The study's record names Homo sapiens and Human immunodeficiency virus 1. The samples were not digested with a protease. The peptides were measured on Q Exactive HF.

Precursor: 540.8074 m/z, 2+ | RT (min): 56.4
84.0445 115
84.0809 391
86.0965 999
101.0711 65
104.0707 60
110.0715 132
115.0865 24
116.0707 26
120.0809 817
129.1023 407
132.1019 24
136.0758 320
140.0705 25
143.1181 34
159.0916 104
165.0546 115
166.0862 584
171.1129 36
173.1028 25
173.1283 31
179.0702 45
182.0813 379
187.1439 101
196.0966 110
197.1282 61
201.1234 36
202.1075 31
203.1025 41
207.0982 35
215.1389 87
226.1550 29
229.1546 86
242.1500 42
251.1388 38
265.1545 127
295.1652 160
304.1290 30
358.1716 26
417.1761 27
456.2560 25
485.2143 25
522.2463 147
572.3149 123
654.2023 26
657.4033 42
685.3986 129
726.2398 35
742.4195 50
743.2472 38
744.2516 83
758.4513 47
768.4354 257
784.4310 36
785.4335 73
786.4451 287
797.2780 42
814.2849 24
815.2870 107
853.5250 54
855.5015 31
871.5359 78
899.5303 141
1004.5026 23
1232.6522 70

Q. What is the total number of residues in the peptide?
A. Number of residues: 9.

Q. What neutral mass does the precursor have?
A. Taking the proton mass 1.00728 off the m/z and then multiplying by 2 gives 1079.600 Da.

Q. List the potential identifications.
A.
#1 SSRLQLTLY	98%

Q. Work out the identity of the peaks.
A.
- y1, 182.0813
- y2, 295.1652
- b5, 572.3149
- b6, 685.3986
- b7, 786.4451
- b8, 899.5303
- b7-H2O, 768.4354
- a6, 657.4033
- a7, 758.4513
- a8, 871.5359
- imm. Q-NH3, 84.0445
- imm. L/I, 86.0965
- imm. Q, 101.0711
- imm. Y, 136.0758

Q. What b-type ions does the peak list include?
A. b5, b6, b7 and b8.